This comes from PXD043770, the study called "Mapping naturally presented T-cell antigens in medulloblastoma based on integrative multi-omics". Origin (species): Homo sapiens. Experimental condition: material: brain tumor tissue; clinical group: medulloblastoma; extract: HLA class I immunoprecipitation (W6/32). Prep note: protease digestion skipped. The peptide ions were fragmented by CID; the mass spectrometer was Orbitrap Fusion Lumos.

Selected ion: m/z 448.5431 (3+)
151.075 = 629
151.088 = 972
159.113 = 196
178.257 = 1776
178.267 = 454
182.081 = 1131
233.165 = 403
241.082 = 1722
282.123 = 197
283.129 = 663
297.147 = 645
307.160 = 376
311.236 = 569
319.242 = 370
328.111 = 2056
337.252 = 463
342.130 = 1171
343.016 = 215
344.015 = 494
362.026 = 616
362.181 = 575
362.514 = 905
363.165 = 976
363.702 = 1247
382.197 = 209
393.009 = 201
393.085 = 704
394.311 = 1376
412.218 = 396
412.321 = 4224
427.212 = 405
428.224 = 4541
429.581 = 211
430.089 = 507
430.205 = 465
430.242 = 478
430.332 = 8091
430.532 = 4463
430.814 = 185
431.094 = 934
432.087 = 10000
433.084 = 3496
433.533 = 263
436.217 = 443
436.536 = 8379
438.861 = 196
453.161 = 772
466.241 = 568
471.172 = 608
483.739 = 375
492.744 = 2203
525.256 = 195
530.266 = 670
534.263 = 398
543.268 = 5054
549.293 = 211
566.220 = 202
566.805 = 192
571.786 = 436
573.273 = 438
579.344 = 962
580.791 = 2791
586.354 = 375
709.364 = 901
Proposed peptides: {"EETEELM[+15.9949]RKY": 0.99}
Molecular formula: C56H90N14O22S; Calculated mass: 1342.6075 Da; Mass error: -0.0 ppm; Intensity explained: 24%; Bonds covered: 6 of 9; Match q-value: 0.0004; Organism: Homo sapiens; Neutral mass: 1342.607 Da; Stretches of unproven order: M7-K9
Identified fragments: 182.081 y1; 307.160 y4 2+; 363.702 y5 2+; 428.224 y6 2+; 492.744 y7 2+; 543.268 y8 2+; 362.514 y8 3+; 709.364 y5-NH3; 483.739 y7-H2O 2+; 534.263 y8-H2O 2+; 241.082 b2-H2O; 342.130 b3-H2O; 471.172 b4-H2O; 427.212 parent-CH4SO 3+